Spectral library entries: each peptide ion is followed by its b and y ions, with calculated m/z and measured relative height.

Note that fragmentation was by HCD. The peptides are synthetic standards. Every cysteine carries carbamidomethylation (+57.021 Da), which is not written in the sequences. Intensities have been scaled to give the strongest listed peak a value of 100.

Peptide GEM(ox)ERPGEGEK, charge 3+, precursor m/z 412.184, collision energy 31
[147.113]=48 [y1]
[187.071]=50 [b2]
[276.155]=2 [y2]
[308.650]=13 [y6++]
[333.177]=33 [y3]
[334.107]=3 [b3]
[386.701]=28 [y7++]
[451.222]=74 [y8++]
[519.241]=13 [y5]
[524.740]=100 [y9++]
[589.261]=4 [y10++]
[616.294]=51 [y6]
[619.250]=3 [b5]
[716.303]=12 [b6]
[772.395]=3 [y7]
[773.325]=16 [b7]
[902.367]=16 [b8]

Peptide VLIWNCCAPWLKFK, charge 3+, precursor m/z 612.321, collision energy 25
[147.113]=2 [y1]
[213.160]=39 [b2]
[294.181]=4 [y2]
[326.244]=4 [b3]
[409.750]=4 [y6++]
[422.276]=4 [y3]
[512.323]=1 [b4]
[525.284]=1 [y8++]
[535.360]=2 [y4]
[605.299]=5 [y9++]
[626.366]=1 [b5]
[662.320]=20 [y10++]
[721.440]=1 [y5]
[755.360]=59 [y11++]
[786.397]=1 [b6]
[811.902]=100 [y12++]
[818.492]=12 [y6]
[868.444]=18 [y13++]
[889.529]=3 [y7]
[946.427]=1 [b7]
[1017.464]=1 [b8]
[1049.560]=2 [y8]
[1209.591]=3 [y9]
[1323.634]=3 [y10]
[1509.713]=1 [y11]

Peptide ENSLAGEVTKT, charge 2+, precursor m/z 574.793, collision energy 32
[120.066]=8 [y1]
[244.093]=38 [b2]
[248.160]=58 [y2]
[331.125]=36 [b3]
[349.208]=52 [y3]
[353.193]=1 [y7++]
[409.735]=2 [y8++]
[444.209]=3 [b4]
[448.277]=25 [y4]
[572.267]=1 [b6]
[577.319]=7 [y5]
[634.341]=72 [y6]
[701.310]=1 [b7]
[705.378]=100 [y7]
[818.462]=19 [y8]
[901.426]=1 [b9]
[905.494]=32 [y9]
[1019.537]=2 [y10]
[1029.521]=1 [b10]

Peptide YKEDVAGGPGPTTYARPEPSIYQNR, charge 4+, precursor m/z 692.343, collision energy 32
[175.119]=8 [y1]
[289.162]=2 [y2]
[290.646]=2 [y4++]
[292.166]=9 [b2]
[382.185]=2 [b7++]
[410.695]=1 [b8++]
[417.220]=6 [y3]
[421.208]=5 [b3]
[439.230]=4 [y7++]
[487.733]=1 [b10++]
[536.235]=8 [b4]
[580.284]=15 [y4]
[598.304]=29 [y15+++]
[617.311]=4 [y16+++]
[630.328]=5 [y10++]
[635.304]=11 [b5]
[637.307]=1 [b13++]
[649.662]=36 [y17+++]
[665.847]=21 [y11++]
[668.669]=5 [y18+++]
[692.001]=4 [b20+++]
[706.341]=9 [b6]
[747.378]=42 [y12++]
[763.362]=6 [b7]
[780.400]=5 [y6]
[797.902]=68 [y13++]
[820.384]=50 [b8]
[832.407]=4 [b16++]
[848.426]=55 [y14++]
[868.433]=2 [y24+++]
[877.453]=15 [y7]
[880.934]=2 [b17++]
[896.952]=100 [y15++]
[917.436]=13 [b9]
[925.463]=74 [y16++]
[945.455]=2 [b18++]
[973.990]=13 [y17++]
[974.458]=31 [b10]
[1002.500]=3 [y18++]
[1031.011]=6 [y19++]
[1103.548]=9 [y9]

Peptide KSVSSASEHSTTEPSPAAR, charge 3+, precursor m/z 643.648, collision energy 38
[175.119]=17 [y1]
[414.246]=18 [y4]
[500.738]=6 [b10++]
[577.283]=8 [y11++]
[598.331]=100 [y6]
[727.373]=14 [y7]
[758.350]=6 [b15++]
[776.378]=12 [b8]
[807.871]=8 [y16++]
[828.421]=21 [y8]
[900.922]=7 [y18++]
[929.469]=38 [y9]
[1016.501]=53 [y10]
[1153.560]=14 [y11]
[1282.602]=5 [y12]

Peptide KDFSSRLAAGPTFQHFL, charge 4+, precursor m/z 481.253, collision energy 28
[132.102]=32 [y1]
[244.129]=4 [b2]
[272.648]=1 [y4++]
[279.170]=13 [y2]
[346.182]=9 [y5++]
[361.185]=2 [b6++]
[411.219]=4 [b12+++]
[416.229]=14 [y3]
[445.232]=11 [y7++]
[453.246]=7 [b8++]
[453.251]=7 [y12+++]
[488.764]=6 [b9++]
[509.261]=4 [y9++]
[517.275]=100 [b10++]
[544.288]=13 [y4]
[548.615]=3 [b15+++]
[565.801]=4 [b11++]
[597.637]=4 [b16+++]
[616.325]=19 [b12++]
[691.356]=19 [y5]
[792.404]=8 [y6]
[1033.542]=2 [b10]

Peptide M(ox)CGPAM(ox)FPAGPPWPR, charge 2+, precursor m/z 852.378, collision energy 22
[175.119]=7 [y1]
[272.172]=55 [y2]
[308.073]=33 [b2]
[365.095]=23 [b3]
[458.251]=2 [y3]
[533.185]=15 [b5]
[555.304]=3 [y4]
[652.357]=42 [y5]
[670.334]=17 [y12++]
[680.220]=22 [b6]
[698.845]=66 [y13++]
[709.378]=36 [y6]
[778.860]=8 [y14++]
[780.415]=3 [y7]
[827.288]=49 [b7]
[877.468]=100 [y8]
[995.378]=20 [b9]
[1024.536]=51 [y9]
[1052.400]=21 [b10]
[1171.572]=17 [y10]
[1242.609]=3 [y11]
[1339.662]=35 [y12]
[1396.683]=35 [y13]
[1432.585]=22 [b13]

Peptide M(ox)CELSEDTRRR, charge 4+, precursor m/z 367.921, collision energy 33
[163.112]=2 [y3+++]
[175.119]=69 [y1]
[196.794]=90 [y4+++]
[235.137]=8 [y5+++]
[244.164]=6 [y3++]
[294.688]=75 [y4++]
[307.162]=28 [y7+++]
[308.073]=28 [b2]
[344.856]=6 [y8+++]
[352.202]=25 [y5++]
[416.723]=30 [y6++]
[437.116]=33 [b3]
[460.239]=100 [y7++]
[516.781]=13 [y8++]
[581.302]=8 [y9++]

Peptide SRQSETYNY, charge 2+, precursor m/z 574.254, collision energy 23
[182.081]=42 [y1]
[244.140]=4 [b2]
[296.124]=52 [y2]
[345.164]=3 [b6++]
[372.199]=3 [b3]
[426.696]=10 [b7++]
[459.187]=6 [y3]
[459.231]=3 [b4]
[483.717]=36 [b8++]
[560.235]=5 [y4]
[588.274]=28 [b5]
[689.321]=53 [b6]
[852.385]=100 [b7]
[904.368]=1 [y7]
[966.428]=68 [b8]

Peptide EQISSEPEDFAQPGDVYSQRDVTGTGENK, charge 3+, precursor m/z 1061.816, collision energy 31
[258.108]=59 [b2]
[261.156]=13 [y2]
[371.193]=9 [b3]
[390.198]=3 [y3]
[447.220]=9 [y4]
[458.225]=3 [b4]
[605.289]=12 [y6]
[706.337]=12 [y7]
[727.847]=3 [y13++]
[777.381]=14 [y14++]
[805.405]=9 [y8]
[863.406]=4 [y16++]
[911.932]=94 [y17++]
[975.961]=10 [y18++]
[1011.480]=17 [y19++]
[1076.533]=9 [y10]
[1085.014]=27 [y20++]
[1142.527]=15 [y21++]
[1162.490]=3 [b10]
[1255.575]=100 [y23++]
[1291.624]=8 [y12]
[1320.096]=8 [y24++]
[1363.612]=11 [y25++]
[1407.128]=25 [y26++]
[1454.687]=9 [y13]
[1463.671]=13 [y27++]
[1553.755]=9 [y14]
[1822.857]=36 [y17]